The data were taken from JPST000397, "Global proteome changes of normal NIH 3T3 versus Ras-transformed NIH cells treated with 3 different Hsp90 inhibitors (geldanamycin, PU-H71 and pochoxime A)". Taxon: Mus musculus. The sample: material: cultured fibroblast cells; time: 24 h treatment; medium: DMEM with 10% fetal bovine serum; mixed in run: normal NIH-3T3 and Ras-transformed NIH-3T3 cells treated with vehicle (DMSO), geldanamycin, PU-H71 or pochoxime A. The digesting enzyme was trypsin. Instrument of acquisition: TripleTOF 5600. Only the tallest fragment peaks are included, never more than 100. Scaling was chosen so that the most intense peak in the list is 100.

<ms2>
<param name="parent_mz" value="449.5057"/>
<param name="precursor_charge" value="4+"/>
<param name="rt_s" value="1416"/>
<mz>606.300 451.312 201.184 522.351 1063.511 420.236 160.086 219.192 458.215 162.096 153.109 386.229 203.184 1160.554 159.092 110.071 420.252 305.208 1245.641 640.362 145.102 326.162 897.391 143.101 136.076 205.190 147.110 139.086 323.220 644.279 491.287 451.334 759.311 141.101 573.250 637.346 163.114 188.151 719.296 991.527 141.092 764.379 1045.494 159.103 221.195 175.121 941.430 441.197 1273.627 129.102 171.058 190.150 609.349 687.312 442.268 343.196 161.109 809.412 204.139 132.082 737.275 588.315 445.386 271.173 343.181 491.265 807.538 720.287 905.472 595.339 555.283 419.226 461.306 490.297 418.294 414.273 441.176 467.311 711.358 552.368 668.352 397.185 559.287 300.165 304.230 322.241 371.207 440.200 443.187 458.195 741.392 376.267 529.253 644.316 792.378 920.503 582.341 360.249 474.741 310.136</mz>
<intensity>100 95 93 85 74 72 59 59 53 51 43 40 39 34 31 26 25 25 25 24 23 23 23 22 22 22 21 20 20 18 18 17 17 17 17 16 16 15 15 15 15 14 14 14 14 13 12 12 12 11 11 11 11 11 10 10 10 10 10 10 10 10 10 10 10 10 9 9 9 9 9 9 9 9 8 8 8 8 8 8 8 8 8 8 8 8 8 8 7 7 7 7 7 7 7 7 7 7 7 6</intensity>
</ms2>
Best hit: [+304.2054]-DADWRDPLAK[+304.2054] [secure]
Modified residues: an iTRAQ 8-plex tag on the N-terminus and an iTRAQ 8-plex tag on K10; Calculated mass: 1793.9886 Da; Error: +2.9 ppm; Intensity explained: 30%; Backbone bonds with an ion: 8 of 9; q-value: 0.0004; From protein: Pre-mRNA-splicing factor CWC22 homolog (Cwc22, Q8C5N3); Observed mass: 1793.994 Da
Peak labels:
451.312	y1
522.351	y2
420.236	b1
606.300	b3
792.378	b4
474.741	b5^2
1063.511	b6
1160.554	b7
1273.627	b8
1045.494	b6-H2O
764.379	a4
1245.641	a8
159.092	Imm-W
305.208	cleaved tag